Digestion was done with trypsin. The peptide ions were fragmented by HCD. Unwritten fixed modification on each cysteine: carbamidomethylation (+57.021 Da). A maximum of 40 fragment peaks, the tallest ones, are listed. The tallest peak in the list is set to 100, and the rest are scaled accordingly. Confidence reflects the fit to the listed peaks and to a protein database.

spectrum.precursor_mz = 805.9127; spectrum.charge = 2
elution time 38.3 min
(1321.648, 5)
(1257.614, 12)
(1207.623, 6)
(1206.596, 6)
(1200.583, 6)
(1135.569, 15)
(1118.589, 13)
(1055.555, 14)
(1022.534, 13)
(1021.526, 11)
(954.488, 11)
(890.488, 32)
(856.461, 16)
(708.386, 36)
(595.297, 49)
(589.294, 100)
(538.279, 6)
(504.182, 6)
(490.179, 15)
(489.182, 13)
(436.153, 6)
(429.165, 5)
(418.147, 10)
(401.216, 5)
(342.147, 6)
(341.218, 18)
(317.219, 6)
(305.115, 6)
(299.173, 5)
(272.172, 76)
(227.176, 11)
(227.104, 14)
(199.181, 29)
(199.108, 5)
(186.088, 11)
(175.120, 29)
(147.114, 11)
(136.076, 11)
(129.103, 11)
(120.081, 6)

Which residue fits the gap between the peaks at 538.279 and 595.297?
They sit 57.018 apart, and that matches glycine (G) (residue mass 57.021).

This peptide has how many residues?
14 residues long.

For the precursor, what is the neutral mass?
1609.811 Da = 2 × (m/z − 1.00728).

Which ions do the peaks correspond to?
y2+ (272.172), y5+ (595.297), y6+ (708.386), y8-CH4SO+ (890.488), y1+ (175.120), a2+ (199.181), b3+ (341.218), y10-CH4SO+ (1135.569), EP internal (227.104), y9-CH4SO+ isotope (1022.534), y9-CH4SO+ (1021.526), NA internal (186.088), b2+ (227.176), y8+ (954.488), y4+ (538.279), y3+ (401.216), INA internal (299.173), EP-CO internal (199.108), b12-H2O+ (1321.648)

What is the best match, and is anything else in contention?
LINANMM[Oxidation]VLGHEPR
Confidence: 0.90
Alternatives: LINANM[Oxidation]MVLGHEPR, 0.05

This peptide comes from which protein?
26S proteasome non-ATPase regulatory subunit 14 (PSMD14, O00487), residues 162 to 175.

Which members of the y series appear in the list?
y1, y2, y3, y4, y5, y6 and y8.